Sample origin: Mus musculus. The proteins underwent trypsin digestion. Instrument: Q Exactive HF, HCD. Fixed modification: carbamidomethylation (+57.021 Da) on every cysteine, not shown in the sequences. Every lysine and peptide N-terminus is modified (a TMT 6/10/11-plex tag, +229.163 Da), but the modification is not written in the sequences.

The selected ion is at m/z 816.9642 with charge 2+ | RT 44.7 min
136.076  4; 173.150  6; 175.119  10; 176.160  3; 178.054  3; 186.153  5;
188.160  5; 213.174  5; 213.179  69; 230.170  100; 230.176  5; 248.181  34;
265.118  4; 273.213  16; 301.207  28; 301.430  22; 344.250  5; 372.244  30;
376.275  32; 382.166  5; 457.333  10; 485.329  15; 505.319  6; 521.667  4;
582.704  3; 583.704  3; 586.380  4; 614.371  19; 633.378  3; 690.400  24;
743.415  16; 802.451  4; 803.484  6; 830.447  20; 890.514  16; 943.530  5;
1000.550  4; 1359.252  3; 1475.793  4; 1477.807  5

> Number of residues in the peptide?
It contains 11 residues.

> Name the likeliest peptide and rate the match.
- AALEESIGQEK (high)

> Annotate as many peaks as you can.
230.170 = cleaved tag; 376.275 = y1; 372.244 = b2; 301.207 = b1; 690.400 = y4; 830.447 = b6; 614.371 = b4; 890.514 = y6; 273.213 = a1; 743.415 = b5; 485.329 = b3; 457.333 = a3; 505.319 = y2; 803.484 = y5; 344.250 = a2; 943.530 = b7; 802.451 = a6; 586.380 = a4; 1000.550 = b8; 633.378 = y3

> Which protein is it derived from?
Forkhead-associated domain-containing protein 1 (Fhad1, A6PWD2), residues 697 to 707.

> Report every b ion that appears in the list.
b1, b2, b3, b4, b5, b6, b7 and b8.